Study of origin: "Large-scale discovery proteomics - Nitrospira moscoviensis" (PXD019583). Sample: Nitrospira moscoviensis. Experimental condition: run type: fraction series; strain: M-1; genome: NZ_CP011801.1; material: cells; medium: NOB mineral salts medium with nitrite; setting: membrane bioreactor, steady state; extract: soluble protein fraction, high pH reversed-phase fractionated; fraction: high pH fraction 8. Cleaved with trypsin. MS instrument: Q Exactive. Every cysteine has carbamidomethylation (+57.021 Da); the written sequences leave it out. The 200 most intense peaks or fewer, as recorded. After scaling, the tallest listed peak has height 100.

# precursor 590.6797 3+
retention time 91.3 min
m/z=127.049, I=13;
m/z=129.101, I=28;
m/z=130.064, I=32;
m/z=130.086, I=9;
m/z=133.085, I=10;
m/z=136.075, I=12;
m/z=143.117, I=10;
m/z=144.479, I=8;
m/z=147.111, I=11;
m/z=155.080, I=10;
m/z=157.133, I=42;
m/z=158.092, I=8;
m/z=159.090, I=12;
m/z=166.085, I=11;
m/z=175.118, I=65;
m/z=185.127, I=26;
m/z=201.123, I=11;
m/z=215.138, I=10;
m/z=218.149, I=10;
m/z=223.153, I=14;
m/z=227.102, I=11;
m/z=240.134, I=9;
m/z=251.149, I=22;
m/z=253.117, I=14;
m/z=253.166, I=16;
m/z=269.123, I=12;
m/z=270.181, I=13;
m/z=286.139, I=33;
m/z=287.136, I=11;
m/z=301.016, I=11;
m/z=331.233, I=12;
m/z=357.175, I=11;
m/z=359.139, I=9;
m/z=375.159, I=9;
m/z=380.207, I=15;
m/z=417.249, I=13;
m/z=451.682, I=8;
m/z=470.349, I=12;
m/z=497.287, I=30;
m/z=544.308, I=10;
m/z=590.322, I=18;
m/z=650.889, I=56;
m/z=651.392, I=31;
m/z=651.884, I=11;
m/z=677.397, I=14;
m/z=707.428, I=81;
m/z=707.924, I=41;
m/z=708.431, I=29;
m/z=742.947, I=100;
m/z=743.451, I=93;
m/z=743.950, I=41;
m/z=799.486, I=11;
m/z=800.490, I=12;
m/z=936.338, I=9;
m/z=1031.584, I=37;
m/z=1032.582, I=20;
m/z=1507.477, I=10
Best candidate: GDIALLRPGLSFLIER
Assignment confidence: 0.99
Next best: none
Mods: none
Monoisotopic mass: 1769.0200 Da
Explained intensity: 63%
Bond coverage: 8 of 15
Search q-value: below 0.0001
Precursor neutral mass: 1769.017 Da
Residues whose order the peaks leave open: G1-D2, L6-R7, P8-S11, F12-L13, I14-E15
Fragment annotation: 155.08 int PG, 157.13 int IA-CO, 158.09 y1-NH3, 175.12 y1, 185.13 int IA, 201.12 int LS, 286.14 b3, 287.14 y2-NH3, 357.18 b4, 417.25 y3, 650.89 y11^2, 651.39 y11^2 13C, 677.40 y5, 707.43 y12^2, 707.92 y12^2 13C, 708.43 y12^2 13C2, 742.95 y13^2, 743.45 y13^2 13C, 743.95 y13^2 13C2, 799.49 y14^2, 1031.58 y9, 1032.58 y9 13C